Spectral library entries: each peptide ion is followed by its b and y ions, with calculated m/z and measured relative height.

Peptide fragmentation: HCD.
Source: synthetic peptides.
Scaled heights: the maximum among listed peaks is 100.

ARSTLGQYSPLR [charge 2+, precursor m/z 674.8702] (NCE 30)
175.119|100% "y1"
1121.595|89% "y10"
820.431|78% "y7"
964.485|63% "b9"
1174.621|44% "b11"
933.515|30% "y8"
385.256|26% "y3"
635.351|26% "y5"
228.146|22% "b2"
472.288|22% "y4"
877.453|19% "b8"
1034.563|19% "y9"
714.389|15% "b7"
482.746|7% "b9²⁺"
639.352|7% "y11²⁺"
763.410|7% "y6"

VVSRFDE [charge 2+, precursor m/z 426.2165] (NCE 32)
653.289|100% "y5"
752.357|42% "y6"
199.144|7% "b2"
410.156|3% "y3"
148.060|2% "y1"
263.087|2% "y2"
566.257|2% "y4"
704.373|2% "b6"
442.277|1% "b4"

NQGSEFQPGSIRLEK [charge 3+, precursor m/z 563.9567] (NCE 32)
899.531|100% "y8"
450.269|47% "y8²⁺"
724.381|20% "y13²⁺"
243.109|19% "b2"
147.113|13% "y1"
802.478|13% "y7"
587.833|9% "y10²⁺"
695.870|7% "y12²⁺"
516.205|6% "b5"
1027.589|6% "y9"
745.457|5% "y6"
387.162|4% "b4"
652.354|4% "y11²⁺"
658.425|4% "y5"
300.130|3% "b3"
514.298|3% "y9²⁺"
545.341|3% "y4"
1174.658|2% "y10"

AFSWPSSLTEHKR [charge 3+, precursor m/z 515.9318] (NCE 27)
527.786|100% "y9²⁺"
664.341|35% "y11²⁺"
620.825|12% "y10²⁺"
1054.564|12% "y9"
219.113|11% "b2"
479.259|5% "y8²⁺"
670.363|5% "y5"
306.145|4% "b3"
957.511|4% "y8"
737.875|3% "y12²⁺"
870.479|3% "y7"
175.119|2% "y1"
435.743|2% "y7²⁺"
440.273|2% "y3"
569.315|2% "y4"
303.214|1% "y2"
783.447|1% "y6"

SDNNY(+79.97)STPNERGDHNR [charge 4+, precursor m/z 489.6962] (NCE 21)
547.758|100% "y9²⁺"
365.508|43% "y9³⁺"
585.239|21% "y14³⁺"
598.269|10% "y5"
547.225|7% "y13³⁺"
641.798|7% "y11²⁺"
674.182|7% "b5"
203.066|5% "b2"
399.190|4% "y10³⁺"
431.152|4% "b4"
499.232|4% "y8²⁺"
509.211|4% "y12³⁺"
761.214|4% "b6"
623.582|3% "y15³⁺"
426.221|2% "y3"
862.261|2% "b7"
428.201|1% "y11³⁺"
763.313|1% "y12²⁺"

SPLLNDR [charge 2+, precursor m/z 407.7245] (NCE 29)
517.273|100% "y4"
630.357|97% "y5"
364.208|41% "y6²⁺"
404.189|34% "y3"
185.092|23% "b2"
175.119|20% "y1"
298.176|10% "b3"
727.410|9% "y6"
290.146|3% "y2"
640.330|2% "b6"
411.260|1% "b4"

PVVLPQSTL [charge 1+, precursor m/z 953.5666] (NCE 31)
545.293|100% "y5"
296.197|67% "b3"
197.128|26% "b2"
409.281|17% "b4"
658.377|15% "y6"
448.240|4% "y4"
506.334|4% "b5"
634.392|4% "b6"
721.424|4% "b7"
320.182|2% "y3"

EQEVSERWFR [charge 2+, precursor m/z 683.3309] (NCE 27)
618.810|100% "y9²⁺"
490.259|46% "y7²⁺"
175.119|41% "y1"
1191.543|24% "b9"
664.368|21% "y4"
258.108|14% "b2"
387.151|14% "b3"
508.267|14% "y3"
858.395|9% "b7"
554.780|7% "y8²⁺"
322.187|6% "y2"
440.725|5% "y6²⁺"
486.219|4% "b4"
702.294|4% "b6"
880.442|3% "y6"
1044.474|3% "b8"
1108.553|3% "y8"